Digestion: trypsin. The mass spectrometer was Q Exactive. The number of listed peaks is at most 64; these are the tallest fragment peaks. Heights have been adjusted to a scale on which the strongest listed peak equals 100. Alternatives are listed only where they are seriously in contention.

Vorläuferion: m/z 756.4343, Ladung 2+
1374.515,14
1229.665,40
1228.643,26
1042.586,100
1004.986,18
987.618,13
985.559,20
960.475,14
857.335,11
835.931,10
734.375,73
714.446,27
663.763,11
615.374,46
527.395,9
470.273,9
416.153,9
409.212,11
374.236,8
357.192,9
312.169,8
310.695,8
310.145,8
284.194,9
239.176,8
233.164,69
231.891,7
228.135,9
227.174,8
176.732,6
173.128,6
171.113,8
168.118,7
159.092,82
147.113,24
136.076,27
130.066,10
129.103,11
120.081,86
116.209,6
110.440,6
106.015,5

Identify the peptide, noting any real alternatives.
IGIWGGDVVLQNLK
Est. probability: 99%

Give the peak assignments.
  1042.586 y10
  159.092 Imm-W
  615.374 y5
  714.446 y6
  1228.643 y11
  147.113 y1
  985.559 y9
  129.103 y1-H2O
  284.194 b3
  357.192 internal GIW
  416.153 internal WGGD
  470.273 b4
  171.113 b2
  374.236 y3

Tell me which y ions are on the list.
y1, y3, y5, y6, y9, y10 and y11.

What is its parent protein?
Intermembrane lipid transfer protein Vps13 (Vps13, A1Z713), residues 29 to 42.

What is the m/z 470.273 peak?
What appears at m/z 470.273 is b4, namely the first 4 residues (IGIW), charge 1+.

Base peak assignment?
That peak, m/z 1042.586, is y10: the last 10 residues (GGDVVLQNLK), charge 1+.